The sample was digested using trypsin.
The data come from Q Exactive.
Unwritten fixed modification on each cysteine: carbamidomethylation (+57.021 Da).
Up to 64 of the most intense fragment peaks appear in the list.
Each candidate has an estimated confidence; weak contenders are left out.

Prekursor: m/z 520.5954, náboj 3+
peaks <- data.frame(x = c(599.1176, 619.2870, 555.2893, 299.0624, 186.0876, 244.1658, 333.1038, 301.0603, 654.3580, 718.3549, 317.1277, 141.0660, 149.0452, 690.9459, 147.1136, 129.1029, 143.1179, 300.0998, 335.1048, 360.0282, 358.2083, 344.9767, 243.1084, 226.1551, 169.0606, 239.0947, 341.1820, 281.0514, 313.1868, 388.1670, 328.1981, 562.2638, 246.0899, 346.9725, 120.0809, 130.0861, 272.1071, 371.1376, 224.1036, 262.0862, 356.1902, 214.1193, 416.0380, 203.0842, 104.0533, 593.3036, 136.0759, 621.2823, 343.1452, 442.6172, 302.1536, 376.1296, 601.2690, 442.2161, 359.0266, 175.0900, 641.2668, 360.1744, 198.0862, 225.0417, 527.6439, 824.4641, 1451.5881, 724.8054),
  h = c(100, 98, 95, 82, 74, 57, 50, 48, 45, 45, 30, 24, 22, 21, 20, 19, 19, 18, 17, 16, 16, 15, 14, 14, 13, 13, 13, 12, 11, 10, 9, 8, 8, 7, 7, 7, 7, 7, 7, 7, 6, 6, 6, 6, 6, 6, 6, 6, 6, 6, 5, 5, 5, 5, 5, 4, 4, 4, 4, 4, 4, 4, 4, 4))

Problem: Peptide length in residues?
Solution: Length: 17 residues.

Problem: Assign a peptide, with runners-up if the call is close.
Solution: ANMAVGGAGIVGGM[+15.9949]NPK 99%

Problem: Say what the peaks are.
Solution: 147.1136 y1, 244.1658 y2, 358.2083 y3, 562.2638 y5, 619.2870 y6, 718.3549 y7, 186.0876 b2, 317.1277 b3, 388.1670 b4, 129.1029 y1-H2O, 130.0861 y1-NH3, 226.1551 y2-H2O, 341.1820 y3-NH3, 555.2893 y6-CH4SO, 654.3580 y7-CH4SO, 824.4641 y9-CH4SO, 169.0606 b2-NH3, 300.0998 b3-NH3, 371.1376 b4-NH3, 214.1193 internal-VGG, 243.1084 internal-GGAG, 262.0862 internal-GGM[+15.9949], 302.1536 internal-MAV, 376.1296 internal-GGM[+15.9949]N, 104.0533 immonium M

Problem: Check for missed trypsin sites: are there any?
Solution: No site was missed.